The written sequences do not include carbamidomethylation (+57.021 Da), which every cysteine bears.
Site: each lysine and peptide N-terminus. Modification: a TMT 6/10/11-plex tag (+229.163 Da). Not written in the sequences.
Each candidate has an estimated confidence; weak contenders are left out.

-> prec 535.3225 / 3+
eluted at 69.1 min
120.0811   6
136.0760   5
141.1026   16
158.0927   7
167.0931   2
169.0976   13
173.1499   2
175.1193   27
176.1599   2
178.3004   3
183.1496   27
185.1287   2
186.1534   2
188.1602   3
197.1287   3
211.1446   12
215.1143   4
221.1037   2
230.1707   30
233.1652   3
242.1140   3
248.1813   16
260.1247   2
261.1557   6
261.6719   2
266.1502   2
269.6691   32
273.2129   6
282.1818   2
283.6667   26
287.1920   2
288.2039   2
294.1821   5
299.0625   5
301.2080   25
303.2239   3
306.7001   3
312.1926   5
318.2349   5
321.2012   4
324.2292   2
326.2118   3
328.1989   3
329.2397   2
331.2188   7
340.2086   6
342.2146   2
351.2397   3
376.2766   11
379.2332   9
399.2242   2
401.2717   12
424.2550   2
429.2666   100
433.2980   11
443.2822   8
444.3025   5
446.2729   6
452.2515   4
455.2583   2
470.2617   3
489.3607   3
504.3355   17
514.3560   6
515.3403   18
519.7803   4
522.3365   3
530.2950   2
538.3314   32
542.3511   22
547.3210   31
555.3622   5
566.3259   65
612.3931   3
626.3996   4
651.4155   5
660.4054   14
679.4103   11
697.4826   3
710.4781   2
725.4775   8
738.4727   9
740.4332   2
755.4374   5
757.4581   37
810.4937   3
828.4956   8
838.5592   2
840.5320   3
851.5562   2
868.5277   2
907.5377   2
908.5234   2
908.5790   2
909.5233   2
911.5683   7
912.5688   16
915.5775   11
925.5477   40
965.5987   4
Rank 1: AQHLPAPITSALR (0.99)
Modified residues: only the fixed ones
Formula: C69[13C]4H123N20[15N]O19
Mass error: +3.0 ppm
Backbone bonds with an ion: 11 of 12
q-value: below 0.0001
Source protein: Alpha-tubulin N-acetyltransferase 1 (Atat1, Q8K341)
Protein positions: 57-69
Organism: Mus musculus
Neutral mass: 1602.946 Da
Peak annotations:
m/z 141.10: internal PA-CO
m/z 158.09: y1-NH3+
m/z 169.10: internal PA
m/z 175.12: y1+
m/z 183.15: internal LP-CO
m/z 185.13: internal AL
m/z 211.14: internal LP
m/z 230.17: whole tag
m/z 242.11: internal TSA-H2O
m/z 260.12: internal TSA
m/z 266.15: internal PAP
m/z 273.21: a1+
m/z 282.18: internal LPA
m/z 283.67: b3++
m/z 288.20: y2+
m/z 294.18: internal PIT-H2O
m/z 301.21: b1+
m/z 312.19: internal PIT
m/z 340.21: b4++
m/z 342.21: y3-NH3+
m/z 379.23: y7++
m/z 399.22: internal PITS
m/z 401.27: a2+
m/z 424.26: b6++
m/z 429.27: b2+
m/z 446.27: y4+
m/z 470.26: internal PITSA
m/z 530.30: y5-NH3+
m/z 538.33: a3+
m/z 547.32: y5+
m/z 566.33: b3+
m/z 651.42: a4+
m/z 660.41: y6+
m/z 679.41: b4+
m/z 740.43: y7-NH3+
m/z 757.46: y7+
m/z 828.50: y8+
m/z 907.54: y9-H2O+
m/z 908.52: y9-NH3+
m/z 925.55: y9+
Apparently also in the isolation window: VNVPVIGGHAGK, 3+, precursor 536.00. Ions: y1+ 376.28, y2+ 433.30, b2+ 443.28, y3+ 504.34, b3+ 542.35, b5+ 738.47, y6+ 755.44, b6+ 851.56, y7+ 868.53, b7+ 908.58, b8+ 965.60

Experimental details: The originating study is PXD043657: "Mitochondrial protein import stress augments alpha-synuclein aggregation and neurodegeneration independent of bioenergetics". Taxonomy: Mus musculus. Sample conditions: material: spinal cord, Triton X-100 insoluble fraction; extract: 0.5% Triton X-100 insoluble fraction. The digesting enzyme was trypsin. The spectra were recorded on Orbitrap Fusion Lumos.